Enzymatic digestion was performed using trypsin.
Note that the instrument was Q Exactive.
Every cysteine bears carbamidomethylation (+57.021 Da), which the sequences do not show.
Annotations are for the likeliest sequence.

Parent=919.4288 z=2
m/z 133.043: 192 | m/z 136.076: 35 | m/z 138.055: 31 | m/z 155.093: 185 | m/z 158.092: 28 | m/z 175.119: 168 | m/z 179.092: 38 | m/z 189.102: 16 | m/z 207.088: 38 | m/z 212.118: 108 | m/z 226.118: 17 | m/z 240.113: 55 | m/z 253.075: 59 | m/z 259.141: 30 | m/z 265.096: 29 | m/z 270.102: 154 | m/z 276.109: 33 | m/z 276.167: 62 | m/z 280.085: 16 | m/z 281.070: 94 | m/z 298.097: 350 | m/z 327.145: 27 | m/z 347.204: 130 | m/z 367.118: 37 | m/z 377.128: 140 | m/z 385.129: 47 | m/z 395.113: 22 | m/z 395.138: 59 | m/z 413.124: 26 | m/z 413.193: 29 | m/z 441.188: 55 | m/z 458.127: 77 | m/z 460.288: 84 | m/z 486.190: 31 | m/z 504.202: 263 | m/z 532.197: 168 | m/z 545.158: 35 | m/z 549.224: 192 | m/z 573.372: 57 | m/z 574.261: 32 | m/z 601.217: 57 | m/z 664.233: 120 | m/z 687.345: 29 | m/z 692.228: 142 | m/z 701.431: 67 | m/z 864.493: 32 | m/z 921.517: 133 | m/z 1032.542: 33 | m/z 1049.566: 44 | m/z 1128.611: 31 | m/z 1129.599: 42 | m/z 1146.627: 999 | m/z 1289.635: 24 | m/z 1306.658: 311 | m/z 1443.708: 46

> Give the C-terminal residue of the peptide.
Arginine, R.

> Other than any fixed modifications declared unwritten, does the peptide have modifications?
The answer is no.

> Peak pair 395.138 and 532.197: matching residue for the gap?
That is a gap of 137.059, so it matches histidine (H) (residue mass 137.059).

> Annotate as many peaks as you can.
y1 +R (175.119); y2 +T (276.167); y3 +A (347.204); y4 +L (460.288); y5 +L (573.372); y6 +Q (701.431); y7 +Y (864.493); y8 +G (921.517); y9 +Q (1049.566); y10 +P (1146.627); y11 +C (1306.658); y12 +H (1443.708); b3 +FSC (395.138); b4 +H (532.197); b5 +C (692.228); y1-NH3 (158.092); y2-NH3 (259.141); y9-NH3 (1032.542); y10-H2O (1128.611); y10-NH3 (1129.599); y11-NH3 (1289.635); b3-H2O (377.128); a4 (504.202); a5 (664.233); internal PQ (226.118); internal CH-CO (270.102); internal CH (298.097); internal SCH-H2O (367.118); internal SCH (385.129); internal CHC (458.127); internal SCHC (545.158); internal PQGYQ (574.261); internal PQGYQL (687.345); imm(C(cam)) (133.043); imm(Y) (136.076)

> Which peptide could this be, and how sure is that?
#1 FSCHCPQGYQLLATR	0.99